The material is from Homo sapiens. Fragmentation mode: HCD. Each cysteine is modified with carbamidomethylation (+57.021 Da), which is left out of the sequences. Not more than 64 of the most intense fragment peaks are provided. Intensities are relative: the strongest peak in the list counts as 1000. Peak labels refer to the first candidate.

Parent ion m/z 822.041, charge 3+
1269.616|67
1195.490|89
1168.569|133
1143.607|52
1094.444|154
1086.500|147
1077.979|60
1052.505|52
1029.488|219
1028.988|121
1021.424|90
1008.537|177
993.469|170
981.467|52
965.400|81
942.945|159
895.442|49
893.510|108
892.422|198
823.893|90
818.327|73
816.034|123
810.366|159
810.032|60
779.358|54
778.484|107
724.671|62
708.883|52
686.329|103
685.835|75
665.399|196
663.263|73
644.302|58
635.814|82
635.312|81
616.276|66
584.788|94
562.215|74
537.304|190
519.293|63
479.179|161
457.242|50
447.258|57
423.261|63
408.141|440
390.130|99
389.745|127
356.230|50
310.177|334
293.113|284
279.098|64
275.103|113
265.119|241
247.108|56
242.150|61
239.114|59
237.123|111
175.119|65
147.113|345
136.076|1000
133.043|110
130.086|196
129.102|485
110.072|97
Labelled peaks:
- y1 +K, 147.113
- y2 +Y, 310.177
- y3 +I, 423.261
- y8, 1008.537
- y9 +C, 1168.569
- y9(2+), 584.788
- y10 +T, 1269.616
- y10(2+), 635.312
- y11(2+) +T, 685.835
- y13(2+) +FE, 823.893
- y14(2+) +H, 892.422
- y15(2+) +T, 942.945
- y16(2+) +T, 993.469
- y17(2+) +A, 1028.988
- y17(3+), 686.329
- y18(2+) +D, 1086.500
- y18(3+), 724.671
- b2 +[Acetyl]-SY, 293.113
- b3 +D, 408.141
- b4 +A, 479.179
- b7 +TTH, 818.327
- b8 +F, 965.400
- b9 +E, 1094.444
- b10 +T, 1195.490
- b17(2+), 1021.424
- b18(2+) +I, 1077.979
- y1-H2O, 129.102
- y1-NH3, 130.086
- b2-H2O, 275.103
- b3-H2O, 390.130
- b5-H2O, 562.215
- b6-H2O, 663.263
- a2, 265.119
- p-H2O(3+), 816.034
- int TH, 239.114
- int YD, 279.098
- imm. H, 110.072
- imm. C(cam), 133.043
- imm. Y, 136.076
- y10(2+) isotope, 635.814
- y17(2+) isotope, 1029.488
Leading candidate: [Acetyl]-SYDATTHFETTCNDIKDIYK, probable
Monoisotopic mass: 2463.0900 Da
Share of listed intensity explained: 78%
Source protein: Rab GDP dissociation inhibitor alpha (GDI1, P31150)
Location: 403-422
Species: Homo sapiens
Measured neutral mass: 2463.101 Da
Residues whose order the peaks leave open: S1-Y2, N13-D17